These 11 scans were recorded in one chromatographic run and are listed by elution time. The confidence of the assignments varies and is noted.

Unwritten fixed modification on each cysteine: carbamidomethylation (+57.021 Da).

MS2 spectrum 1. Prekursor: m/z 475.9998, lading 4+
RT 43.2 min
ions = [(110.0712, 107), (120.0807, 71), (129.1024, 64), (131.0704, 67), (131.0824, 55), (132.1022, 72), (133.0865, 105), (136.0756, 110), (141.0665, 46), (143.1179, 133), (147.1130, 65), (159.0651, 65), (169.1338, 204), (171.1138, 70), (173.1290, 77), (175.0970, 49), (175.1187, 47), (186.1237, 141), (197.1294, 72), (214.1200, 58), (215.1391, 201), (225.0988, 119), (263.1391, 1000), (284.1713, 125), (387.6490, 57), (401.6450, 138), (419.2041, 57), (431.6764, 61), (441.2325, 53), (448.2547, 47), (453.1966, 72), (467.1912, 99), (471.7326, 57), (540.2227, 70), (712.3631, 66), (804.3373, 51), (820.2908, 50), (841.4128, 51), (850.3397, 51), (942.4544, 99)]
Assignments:
- y2, 284.1713
- b2, 225.0988
- imm(H), 110.0712
- y8, 942.4544
- y6, 712.3631
- y1, 147.1130
- y1-H2O, 129.1024
- y8 2+, 471.7326
- b4, 419.2041
- y7, 841.4128
Proposed sequence: SHPPIGTVGLTEDEAIHK - good
Cleavages seen: 7 of 17
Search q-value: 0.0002
Source protein: Glutathione reductase, mitochondrial (GSR, P00390)
Protein positions: 417-434
Taxon: Homo sapiens
Neutral mass: 1899.970 Da
Specificity: one end was not made by the enzyme

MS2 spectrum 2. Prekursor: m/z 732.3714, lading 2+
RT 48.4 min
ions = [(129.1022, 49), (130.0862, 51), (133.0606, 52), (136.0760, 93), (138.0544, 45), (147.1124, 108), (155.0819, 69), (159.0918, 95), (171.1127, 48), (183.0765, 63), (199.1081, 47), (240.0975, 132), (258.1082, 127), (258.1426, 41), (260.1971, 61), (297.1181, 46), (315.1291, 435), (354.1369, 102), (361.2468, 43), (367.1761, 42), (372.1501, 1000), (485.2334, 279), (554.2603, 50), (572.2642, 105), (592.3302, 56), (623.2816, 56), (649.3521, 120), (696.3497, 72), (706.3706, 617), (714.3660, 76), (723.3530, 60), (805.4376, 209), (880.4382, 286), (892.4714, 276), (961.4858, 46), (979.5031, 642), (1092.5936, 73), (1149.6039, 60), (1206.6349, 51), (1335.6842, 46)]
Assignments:
- b5, 372.1501
- y11, 979.5031
- y8, 706.3706
- b4, 315.1291
- b6, 485.2334
- y10, 892.4714
- y9, 805.4376
- b3-H2O, 240.0975
- b3, 258.1082
- y7, 649.3521
- y1, 147.1124
- b7, 572.2642
- b5-H2O, 354.1369
- y12, 1092.5936
- b2-H2O, 183.0765
- y2, 260.1971
- y13, 1149.6039
- precursor-H2O 2+, 723.3530
- y6, 592.3302
- y1-NH3, 130.0862
- y14, 1206.6349
- b7-H2O, 554.2603
- y1-H2O, 129.1022
- internal-GL, 171.1127
- y11-H2O, 961.4858
- b4-H2O, 297.1181
- y3, 361.2468
- internal-GLS, 258.1426
Proposed sequence: [+27.9949]-ATGGGLSSVGGGSSTIK - good
Cleavages seen: 12 of 16
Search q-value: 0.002
Source protein: Keratin, type II cytoskeletal 6B (KRT6B, P04259)
Protein positions: 534-550
Taxon: Homo sapiens
Neutral mass: 1462.728 Da

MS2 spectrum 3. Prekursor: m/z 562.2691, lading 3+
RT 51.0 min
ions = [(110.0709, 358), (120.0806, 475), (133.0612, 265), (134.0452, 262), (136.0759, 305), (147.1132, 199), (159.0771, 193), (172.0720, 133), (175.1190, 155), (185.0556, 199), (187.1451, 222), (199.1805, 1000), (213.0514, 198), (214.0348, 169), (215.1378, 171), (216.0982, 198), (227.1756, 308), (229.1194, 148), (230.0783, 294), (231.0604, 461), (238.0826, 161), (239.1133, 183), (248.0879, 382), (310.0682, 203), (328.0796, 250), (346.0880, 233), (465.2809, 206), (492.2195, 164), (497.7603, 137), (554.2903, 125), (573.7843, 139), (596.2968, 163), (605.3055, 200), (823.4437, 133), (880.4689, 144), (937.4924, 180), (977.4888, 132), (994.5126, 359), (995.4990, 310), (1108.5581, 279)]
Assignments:
- a2, 199.1805
- imm(F), 120.0806
- y2-NH3, 231.0604
- y2, 248.0879
- b9, 994.5126
- imm(H), 110.0709
- b2, 227.1756
- y2-H2O, 230.0783
- b10, 1108.5581
- y1, 134.0452
- y3-NH3, 346.0880
- internal-IT-CO, 187.1451
- b4, 465.2809
- b11 2+, 605.3055
- internal-NT, 216.0982
- internal-TH, 239.1133
- b8, 937.4924
- internal-IT, 215.1378
- b11-H2O 2+, 596.2968
- internal-LD, 229.1194
- b9 2+, 497.7603
- b7, 823.4437
- internal-NG, 172.0720
- b9-NH3, 977.4888
Proposed sequence: IITHPNFNGNTLDND - firm
Cleavages seen: 9 of 14
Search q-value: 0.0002
Source protein: Trypsin (P00761)
Protein positions: 78-92
Taxon: Sus scrofa
Neutral mass: 1683.785 Da
Specificity: one end was not made by the enzyme

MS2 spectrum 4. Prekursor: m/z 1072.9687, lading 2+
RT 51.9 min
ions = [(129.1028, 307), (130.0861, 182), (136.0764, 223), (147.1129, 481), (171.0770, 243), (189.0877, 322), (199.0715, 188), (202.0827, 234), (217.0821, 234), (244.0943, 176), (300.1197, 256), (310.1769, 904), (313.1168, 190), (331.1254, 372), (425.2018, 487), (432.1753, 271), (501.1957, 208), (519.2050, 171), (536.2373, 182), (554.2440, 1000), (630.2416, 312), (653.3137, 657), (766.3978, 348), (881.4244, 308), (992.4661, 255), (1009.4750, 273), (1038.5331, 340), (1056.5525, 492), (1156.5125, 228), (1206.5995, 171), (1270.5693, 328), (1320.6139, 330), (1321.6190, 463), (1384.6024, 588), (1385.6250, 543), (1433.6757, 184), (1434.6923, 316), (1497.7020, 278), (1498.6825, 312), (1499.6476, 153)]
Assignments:
- y4, 554.2440
- y2, 310.1769
- y5, 653.3137
- y11, 1384.6024
- y3, 425.2018
- y1, 147.1129
- y11-CH4SO isotope, 1321.6190
- internal-SQ[+0.9840]N, 331.1254
- y6, 766.3978
- y11-CH4SO, 1320.6139
- y10, 1270.5693
- b2, 189.0877
- b6-H2O, 630.2416
- y7, 881.4244
- y1-H2O, 129.1028
- y12, 1497.7020
- y8, 1009.4750
- b4, 432.1753
- b3-H2O, 300.1197
- y8-NH3, 992.4661
- b2-H2O, 171.0770
- internal-NS, 202.0827
- internal-SQ[+0.9840], 217.0821
- y9, 1156.5125
- imm(Y), 136.0764
- b5-H2O, 501.1957
- internal-SQ[+0.9840]N-H2O, 313.1168
- internal-SQ[+0.9840]-H2O, 199.0715
- y4-H2O, 536.2373
- y1-NH3, 130.0861
- internal-Q[+0.9840]N, 244.0943
- b5, 519.2050
Proposed sequence: TSQ[+0.9840]NSELNNM[+15.9949]QDLVEDYK - good; alternatively TSQN[+0.9840]SELNNM[+15.9949]QDLVEDYK - speculative
Cleavages seen: 15 of 17
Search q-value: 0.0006
Source protein: Keratin, type II cytoskeletal 2 epidermal (KRT2, P35908)
Protein positions: 248-265
Taxon: Homo sapiens
Neutral mass: 2143.923 Da

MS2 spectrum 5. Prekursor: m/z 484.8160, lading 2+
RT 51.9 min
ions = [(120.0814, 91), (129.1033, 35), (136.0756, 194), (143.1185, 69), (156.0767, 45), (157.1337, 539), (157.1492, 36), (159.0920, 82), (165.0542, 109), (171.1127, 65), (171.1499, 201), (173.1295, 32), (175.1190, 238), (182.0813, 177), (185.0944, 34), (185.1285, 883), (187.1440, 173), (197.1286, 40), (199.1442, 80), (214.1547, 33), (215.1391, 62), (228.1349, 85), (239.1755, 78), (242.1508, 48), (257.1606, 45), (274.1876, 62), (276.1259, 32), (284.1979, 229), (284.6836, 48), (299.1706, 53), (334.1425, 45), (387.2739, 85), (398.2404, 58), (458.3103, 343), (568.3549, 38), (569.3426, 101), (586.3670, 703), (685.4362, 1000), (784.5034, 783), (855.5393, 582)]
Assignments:
- y6, 685.4362
- b2, 185.1285
- y7, 784.5034
- y5, 586.3670
- y8, 855.5393
- a2, 157.1337
- y4, 458.3103
- y1, 175.1190
- b3, 284.1979
- internal-VV-CO, 171.1499
- y5-NH3, 569.3426
- internal-VQ, 228.1349
- y3, 387.2739
- internal-VV, 199.1442
- internal-AV-CO, 143.1185
- internal-AV, 171.1127
- y2, 274.1876
- internal-AVVQ, 398.2404
- internal-VQA, 299.1706
- y2-NH3, 257.1606
Proposed sequence: IAVVQAIVR - firm
Cleavages seen: 8 of 8
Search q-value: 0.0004
Neutral mass: 967.617 Da
Specificity: one end was not made by the enzyme

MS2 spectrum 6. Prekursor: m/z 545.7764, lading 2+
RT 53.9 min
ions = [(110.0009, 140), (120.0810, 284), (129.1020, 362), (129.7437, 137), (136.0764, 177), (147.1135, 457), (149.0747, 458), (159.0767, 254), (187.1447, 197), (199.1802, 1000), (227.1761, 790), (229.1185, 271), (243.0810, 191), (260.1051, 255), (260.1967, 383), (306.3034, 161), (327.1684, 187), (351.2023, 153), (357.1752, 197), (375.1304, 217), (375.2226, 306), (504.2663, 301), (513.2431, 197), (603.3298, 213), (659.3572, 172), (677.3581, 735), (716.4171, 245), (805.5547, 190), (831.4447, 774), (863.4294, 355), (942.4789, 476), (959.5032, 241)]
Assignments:
- y7, 831.4447
- y8-NH3, 942.4789
- y1, 147.1135
- y2, 260.1967
- y1-H2O, 129.1020
- y3, 375.2226
- y4, 504.2663
- b2, 260.1051
- y6, 716.4171
- y8, 959.5032
- b3, 375.1304
- y5, 603.3298
- internal-QDL, 357.1752
- b2-NH3, 243.0810
Proposed sequence: MQDLVEDLK - firm
Cleavages seen: 8 of 8
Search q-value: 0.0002
Neutral mass: 1089.538 Da
Specificity: one end was not made by the enzyme

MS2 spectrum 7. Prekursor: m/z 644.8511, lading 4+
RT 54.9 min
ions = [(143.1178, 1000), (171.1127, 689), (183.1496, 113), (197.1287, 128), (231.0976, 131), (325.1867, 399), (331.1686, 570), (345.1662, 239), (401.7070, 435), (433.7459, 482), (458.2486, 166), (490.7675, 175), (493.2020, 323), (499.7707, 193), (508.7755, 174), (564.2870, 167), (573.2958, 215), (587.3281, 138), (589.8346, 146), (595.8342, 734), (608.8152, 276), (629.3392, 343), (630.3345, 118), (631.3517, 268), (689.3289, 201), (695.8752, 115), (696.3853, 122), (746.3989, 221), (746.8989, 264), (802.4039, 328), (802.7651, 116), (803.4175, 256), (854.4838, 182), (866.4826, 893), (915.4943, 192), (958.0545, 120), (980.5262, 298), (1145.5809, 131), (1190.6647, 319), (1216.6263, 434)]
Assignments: no ion series assigned
Proposed sequence: no confident match
Neutral mass: 2575.375 Da

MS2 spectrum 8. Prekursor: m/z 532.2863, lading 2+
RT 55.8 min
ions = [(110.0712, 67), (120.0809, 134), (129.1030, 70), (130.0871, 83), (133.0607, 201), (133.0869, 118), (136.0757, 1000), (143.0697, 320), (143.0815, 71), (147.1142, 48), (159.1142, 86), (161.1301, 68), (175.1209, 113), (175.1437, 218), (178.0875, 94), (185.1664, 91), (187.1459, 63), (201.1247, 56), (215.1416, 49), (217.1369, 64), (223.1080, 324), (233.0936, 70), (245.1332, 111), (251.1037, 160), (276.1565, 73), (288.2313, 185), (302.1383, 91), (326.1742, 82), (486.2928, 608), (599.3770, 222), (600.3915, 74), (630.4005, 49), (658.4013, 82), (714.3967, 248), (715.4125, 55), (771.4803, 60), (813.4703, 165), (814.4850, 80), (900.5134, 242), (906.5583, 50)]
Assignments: no ion series assigned
Proposed sequence: no peptide assigned
Neutral mass: 1062.558 Da

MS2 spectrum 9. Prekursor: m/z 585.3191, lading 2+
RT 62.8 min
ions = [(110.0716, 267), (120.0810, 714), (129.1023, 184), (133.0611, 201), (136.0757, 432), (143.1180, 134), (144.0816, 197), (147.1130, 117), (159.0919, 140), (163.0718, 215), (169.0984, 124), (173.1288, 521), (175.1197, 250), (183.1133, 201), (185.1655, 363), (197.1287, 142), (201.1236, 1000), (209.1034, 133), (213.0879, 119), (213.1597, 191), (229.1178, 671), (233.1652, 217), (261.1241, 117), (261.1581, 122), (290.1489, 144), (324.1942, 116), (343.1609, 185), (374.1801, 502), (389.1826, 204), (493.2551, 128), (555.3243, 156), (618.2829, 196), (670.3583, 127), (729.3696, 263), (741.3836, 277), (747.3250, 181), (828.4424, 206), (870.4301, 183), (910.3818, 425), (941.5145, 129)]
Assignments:
- a2, 201.1236
- imm(F), 120.0810
- b2, 229.1178
- y3, 374.1801
- imm(H), 110.0716
- y7, 729.3696
- y8, 828.4424
- b5, 555.3243
- y9, 941.5145
- b3-H2O, 324.1942
Proposed sequence: EVIVNAAVHAF - firm
Cleavages seen: 5 of 10
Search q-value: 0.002
Source protein: Low-density lipoprotein receptor-related protein 2 (LRP2, P98164)
Protein positions: 2586-2596
Taxon: Homo sapiens
Neutral mass: 1168.624 Da
Specificity: one end was not made by the enzyme

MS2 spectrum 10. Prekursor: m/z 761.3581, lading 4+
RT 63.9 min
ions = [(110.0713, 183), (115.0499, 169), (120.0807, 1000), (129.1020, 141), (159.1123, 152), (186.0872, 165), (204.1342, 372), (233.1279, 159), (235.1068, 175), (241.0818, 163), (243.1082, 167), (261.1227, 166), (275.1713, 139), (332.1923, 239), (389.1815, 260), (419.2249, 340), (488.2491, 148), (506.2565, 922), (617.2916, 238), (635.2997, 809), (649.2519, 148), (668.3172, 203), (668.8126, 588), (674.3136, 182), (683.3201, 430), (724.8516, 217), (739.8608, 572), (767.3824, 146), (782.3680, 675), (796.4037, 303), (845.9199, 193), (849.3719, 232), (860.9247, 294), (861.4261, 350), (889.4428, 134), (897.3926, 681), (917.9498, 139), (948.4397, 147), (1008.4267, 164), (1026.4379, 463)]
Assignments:
- imm(F), 120.0807
- y6, 506.2565
- y7, 635.2997
- y9, 897.3926
- y8, 782.3680
- y10, 1026.4379
- y2, 204.1342
- y5, 419.2249
- y4, 332.1923
- y7-H2O, 617.2916
- imm(H), 110.0713
- internal-GG, 115.0499
- internal-GGQ, 243.1082
- internal-GQ, 186.0872
- y10-H2O, 1008.4267
- y6-H2O, 488.2491
- y1-H2O, 129.1020
- y3, 275.1713
Proposed sequence: LEK[+162.0528]EIETYHNLLEGGQEDFESSGAGK - tentative
Neutral mass: 3041.403 Da

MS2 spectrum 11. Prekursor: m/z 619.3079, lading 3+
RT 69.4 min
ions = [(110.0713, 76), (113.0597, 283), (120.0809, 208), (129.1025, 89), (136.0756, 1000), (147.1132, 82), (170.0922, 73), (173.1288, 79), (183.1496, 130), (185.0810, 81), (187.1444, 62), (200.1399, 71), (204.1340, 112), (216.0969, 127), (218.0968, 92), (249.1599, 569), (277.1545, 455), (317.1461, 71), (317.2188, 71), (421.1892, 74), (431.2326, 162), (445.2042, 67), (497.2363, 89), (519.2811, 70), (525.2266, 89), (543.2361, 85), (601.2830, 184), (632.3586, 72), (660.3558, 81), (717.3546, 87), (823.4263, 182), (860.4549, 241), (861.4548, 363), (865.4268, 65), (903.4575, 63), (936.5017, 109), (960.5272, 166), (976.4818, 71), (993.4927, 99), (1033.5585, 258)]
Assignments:
- imm(Y), 136.0756
- y9, 1033.5585
- y7, 823.4263
- b2, 216.0969
- y2, 204.1340
- y8, 936.5017
- y1-H2O, 129.1025
- y1, 147.1132
- y6, 660.3558
- b3, 317.1461
- y3, 317.2188
- internal-QTSQ, 445.2042
Proposed sequence: SQTSQQYPLYDLDLGK - firm
Cleavages seen: 9 of 15
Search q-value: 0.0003
Source protein: Desmoplakin (DSP, P15924)
Protein positions: 840-855
Taxon: Homo sapiens
Neutral mass: 1854.902 Da
Specificity: one end was not made by the enzyme

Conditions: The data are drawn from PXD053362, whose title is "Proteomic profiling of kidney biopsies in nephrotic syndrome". Sample: Homo sapiens. Kidney biopsies from children and adults with idiopathic nephrotic syndrome, classified as minimal change disease or focal segmental glomerulosclerosis across three age groups, were laser-microdissected into glomeruli and tubulointerstitium and analysed by label-free proteomics. The aim was to find proteomic patterns related to histological pattern and age. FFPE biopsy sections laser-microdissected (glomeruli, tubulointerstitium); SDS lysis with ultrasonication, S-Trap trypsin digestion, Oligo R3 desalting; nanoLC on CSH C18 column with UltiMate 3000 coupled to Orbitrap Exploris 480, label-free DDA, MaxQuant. The sample: material: laser-microdissected kidney biopsy tissue (FFPE); clinical group: idiopathic nephrotic syndrome. Proteins were cut into peptides with trypsin. Fragmentation was carried out by HCD, with Orbitrap Exploris 480 as the instrument.